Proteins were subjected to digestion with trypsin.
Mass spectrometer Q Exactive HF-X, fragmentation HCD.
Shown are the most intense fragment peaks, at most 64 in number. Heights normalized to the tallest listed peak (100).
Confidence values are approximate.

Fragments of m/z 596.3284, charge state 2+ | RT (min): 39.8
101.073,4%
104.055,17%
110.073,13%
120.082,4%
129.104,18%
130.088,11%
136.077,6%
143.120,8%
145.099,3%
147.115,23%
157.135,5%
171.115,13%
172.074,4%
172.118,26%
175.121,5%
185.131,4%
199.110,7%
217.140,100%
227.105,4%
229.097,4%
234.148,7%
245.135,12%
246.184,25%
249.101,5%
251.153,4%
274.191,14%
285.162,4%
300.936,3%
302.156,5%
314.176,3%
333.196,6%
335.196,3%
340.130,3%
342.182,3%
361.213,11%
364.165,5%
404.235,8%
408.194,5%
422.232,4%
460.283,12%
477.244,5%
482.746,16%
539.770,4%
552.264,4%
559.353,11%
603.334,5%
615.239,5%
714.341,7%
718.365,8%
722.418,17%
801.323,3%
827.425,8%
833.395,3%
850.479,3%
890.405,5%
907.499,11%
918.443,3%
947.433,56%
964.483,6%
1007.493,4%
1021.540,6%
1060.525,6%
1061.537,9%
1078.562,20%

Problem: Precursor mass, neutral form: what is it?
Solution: 1190.642 Da; that is (m/z − 1.00728) times 2.

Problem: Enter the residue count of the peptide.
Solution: Number of residues: 11.

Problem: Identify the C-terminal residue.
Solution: That is lysine (K).

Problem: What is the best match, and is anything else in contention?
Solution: IGNGQYVVDVK [0.99]

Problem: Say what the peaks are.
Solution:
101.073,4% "imm(Q)"
104.055,17% "unassigned"
110.073,13% "unassigned"
120.082,4% "unassigned"
129.104,18% "y1-H2O+"
130.088,11% "y1-NH3+"
136.077,6% "imm(Y)"
143.120,8% "a2+"
145.099,3% "unassigned"
147.115,23% "y1+"
157.135,5% "unassigned"
171.115,13% "b2+"
172.074,4% "unassigned"
172.118,26% "unassigned"
175.121,5% "unassigned"
185.131,4% "unassigned"
199.110,7% "unassigned"
217.140,100% "unassigned"
227.105,4% "unassigned"
229.097,4% "int(GNG)"
234.148,7% "unassigned"
245.135,12% "unassigned"
246.184,25% "y2+"
249.101,5% "unassigned"
251.153,4% "unassigned"
274.191,14% "unassigned"
285.162,4% "b3+"
300.936,3% "unassigned"
302.156,5% "unassigned"
314.176,3% "int(VVD)"
333.196,6% "unassigned"
335.196,3% "unassigned"
340.130,3% "unassigned"
342.182,3% "b4+"
361.213,11% "y3+"
364.165,5% "unassigned"
404.235,8% "unassigned"
408.194,5% "unassigned"
422.232,4% "unassigned"
460.283,12% "y4+"
477.244,5% "int(YVVD)"
482.746,16% "unassigned"
539.770,4% "unassigned"
552.264,4% "unassigned"
559.353,11% "y5+"
603.334,5% "unassigned"
615.239,5% "unassigned"
714.341,7% "unassigned"
718.365,8% "unassigned"
722.418,17% "y6+"
801.323,3% "unassigned"
827.425,8% "unassigned"
833.395,3% "unassigned"
850.479,3% "y7+"
890.405,5% "unassigned"
907.499,11% "y8+"
918.443,3% "unassigned"
947.433,56% "unassigned"
964.483,6% "unassigned"
1007.493,4% "unassigned"
1021.540,6% "y9+"
1060.525,6% "unassigned"
1061.537,9% "y10-NH3+"
1078.562,20% "y10+"

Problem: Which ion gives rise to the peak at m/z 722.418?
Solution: Assignment for m/z 722.418: y6+, i.e. the last 6 residues (YVVDVK), charge 1+.

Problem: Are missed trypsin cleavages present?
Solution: Missed sites: 0.